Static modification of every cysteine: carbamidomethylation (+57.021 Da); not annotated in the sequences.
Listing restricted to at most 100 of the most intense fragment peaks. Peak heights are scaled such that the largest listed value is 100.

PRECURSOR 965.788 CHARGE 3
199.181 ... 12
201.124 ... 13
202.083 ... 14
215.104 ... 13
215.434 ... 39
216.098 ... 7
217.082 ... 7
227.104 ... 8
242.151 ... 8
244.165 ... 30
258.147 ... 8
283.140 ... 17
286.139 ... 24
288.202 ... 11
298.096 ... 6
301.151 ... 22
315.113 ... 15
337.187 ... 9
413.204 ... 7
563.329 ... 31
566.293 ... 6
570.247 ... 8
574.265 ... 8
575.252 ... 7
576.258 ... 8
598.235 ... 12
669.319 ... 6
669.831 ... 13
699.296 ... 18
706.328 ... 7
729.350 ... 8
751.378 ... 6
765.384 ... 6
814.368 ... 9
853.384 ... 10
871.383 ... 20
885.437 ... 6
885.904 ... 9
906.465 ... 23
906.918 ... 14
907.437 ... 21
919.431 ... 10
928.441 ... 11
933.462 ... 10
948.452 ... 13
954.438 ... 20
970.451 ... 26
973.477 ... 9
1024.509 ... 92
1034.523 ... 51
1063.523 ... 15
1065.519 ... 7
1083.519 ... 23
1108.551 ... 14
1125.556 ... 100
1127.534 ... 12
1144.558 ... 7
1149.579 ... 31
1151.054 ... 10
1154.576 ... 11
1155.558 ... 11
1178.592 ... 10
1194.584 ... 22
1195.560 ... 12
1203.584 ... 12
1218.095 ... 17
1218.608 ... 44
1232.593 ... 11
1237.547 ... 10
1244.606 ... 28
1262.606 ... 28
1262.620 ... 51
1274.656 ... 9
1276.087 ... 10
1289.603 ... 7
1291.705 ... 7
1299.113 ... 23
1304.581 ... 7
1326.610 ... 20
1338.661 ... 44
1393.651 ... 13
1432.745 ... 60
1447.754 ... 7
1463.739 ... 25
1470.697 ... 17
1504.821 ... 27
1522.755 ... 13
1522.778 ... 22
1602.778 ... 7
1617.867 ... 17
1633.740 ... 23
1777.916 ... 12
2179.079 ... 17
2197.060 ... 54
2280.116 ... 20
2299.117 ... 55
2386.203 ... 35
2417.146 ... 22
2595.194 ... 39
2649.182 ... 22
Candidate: NSVCHTATVIANSFMHTGTTSDQFLR
Match confidence: firm
Molecular formula: C122H191N37O41S2; Calculated monoisotopic mass: 2894.3440 Da; Measured neutral mass: 2894.342 Da; Residues the ladder does not order: N1-S2, S13-F14, G18-T20, S21-D22, Q23-F24, L25-R26
Assignments: 201.124: TV internal, 202.083: b2, 283.140: b3-H2O, 288.202: y2, 298.096: CH internal, 301.151: b3, 563.329: y4, 570.247: a5, 598.235: b5, 669.319: b13-H2O(2+), 699.296: b6, 765.384: y6, 814.368: y14(2+), 871.383: b8, 885.904: b16(2+), 906.918: y16(2+), 970.451: b9, 1024.509: y9, 1063.523: y19(2+), 1065.519: b10-H2O, 1083.519: b10, 1125.556: y10, 1149.579: y21(2+), 1154.576: b11, 1218.095: y22(2+), 1244.606: y11-H2O, 1262.606: y11, 1289.603: y23-NH3(2+), 1304.581: b24(2+), 1338.661: y24-H2O(2+), 1393.651: y12, 1633.740: b15, 2179.079: y20-H2O, 2197.060: y20, 2280.116: y21-H2O, 2417.146: y22-H2O, 2595.194: y23

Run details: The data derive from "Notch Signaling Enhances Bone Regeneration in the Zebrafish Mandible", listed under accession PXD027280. Taxonomy: Danio rerio. Cleavage enzyme: trypsin. Acquisition instrument: Q Exactive HF. Peaks come from MaxQuant's processed lists, in which most multiply charged fragments are given as 1+.